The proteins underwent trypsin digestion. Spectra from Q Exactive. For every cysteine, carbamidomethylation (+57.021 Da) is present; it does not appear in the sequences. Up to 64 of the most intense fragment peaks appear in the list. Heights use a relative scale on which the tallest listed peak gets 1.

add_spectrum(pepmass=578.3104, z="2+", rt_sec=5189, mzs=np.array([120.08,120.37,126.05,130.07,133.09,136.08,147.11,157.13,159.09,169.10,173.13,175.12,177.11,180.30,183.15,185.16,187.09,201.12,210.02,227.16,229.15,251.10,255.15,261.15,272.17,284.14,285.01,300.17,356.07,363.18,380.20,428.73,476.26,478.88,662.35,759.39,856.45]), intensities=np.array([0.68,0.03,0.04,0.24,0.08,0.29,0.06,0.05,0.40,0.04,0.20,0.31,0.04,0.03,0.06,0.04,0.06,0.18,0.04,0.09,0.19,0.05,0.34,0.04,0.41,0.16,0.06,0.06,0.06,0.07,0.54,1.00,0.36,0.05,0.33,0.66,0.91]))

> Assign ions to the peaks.
* 428.73 = y7²⁺
* 856.45 = y7
* 759.39 = y6
* 380.20 = y6²⁺
* 272.17 = a2
* 159.09 = Imm-W
* 476.26 = y4
* 662.35 = y5
* 175.12 = y1
* 284.14 = int PW
* 363.18 = y3
* 300.17 = b2

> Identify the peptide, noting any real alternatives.
WLPPWLMGR
Est. probability: 99%

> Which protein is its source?
Leucine-rich repeats and immunoglobulin-like domains protein 1 (Lrig1, P70193), residues 452 to 460.

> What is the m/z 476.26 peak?
Ion y4 is the peak at m/z 476.26: the last 4 residues (LMGR), charge 1+.

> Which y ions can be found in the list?
y1, y3, y4, y5, y6 and y7.

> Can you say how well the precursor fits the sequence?
Error +0.3 ppm vs. calculated m/z 578.3102.